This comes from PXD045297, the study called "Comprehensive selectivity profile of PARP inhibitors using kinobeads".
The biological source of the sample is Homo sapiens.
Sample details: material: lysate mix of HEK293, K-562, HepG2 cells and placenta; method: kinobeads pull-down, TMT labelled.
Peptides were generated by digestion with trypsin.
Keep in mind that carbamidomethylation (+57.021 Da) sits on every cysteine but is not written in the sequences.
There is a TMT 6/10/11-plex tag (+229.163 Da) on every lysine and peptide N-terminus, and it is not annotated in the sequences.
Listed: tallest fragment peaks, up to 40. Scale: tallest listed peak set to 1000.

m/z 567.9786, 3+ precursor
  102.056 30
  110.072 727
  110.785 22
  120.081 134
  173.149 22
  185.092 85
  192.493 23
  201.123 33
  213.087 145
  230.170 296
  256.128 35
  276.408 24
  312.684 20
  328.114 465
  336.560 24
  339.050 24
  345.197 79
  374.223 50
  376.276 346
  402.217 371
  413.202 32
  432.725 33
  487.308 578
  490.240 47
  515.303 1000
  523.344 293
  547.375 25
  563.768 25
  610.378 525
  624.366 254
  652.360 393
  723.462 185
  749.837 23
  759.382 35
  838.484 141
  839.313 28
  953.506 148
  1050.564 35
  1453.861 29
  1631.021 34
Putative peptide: DGIHPDDLSFK, 99%
Chemical formula: C71[13C]8H122N16[15N]2O23
Explained intensity: 93%
Source protein: Tyrosine-protein kinase Lyn (LYN, P07948)
Taxon: Homo sapiens
Termini: one end was not made by the enzyme
Residues the ladder does not order: none
Fragment matches: 110.072: immonium H, 120.081: immonium F, 185.092: internal-PD-CO, 201.123: internal-LS, 213.087: internal-PD, 230.170: tag ion, 328.114: internal-PDD, 345.197: b1, 374.223: a2, 376.276: y1, 402.217: b2, 432.725: b6 2+, 487.308: a3, 490.240: b7 2+, 515.303: b3, 523.344: y2, 610.378: y3, 624.366: a4, 652.360: b4, 723.462: y4, 838.484: y5, 953.506: y6, 1050.564: y7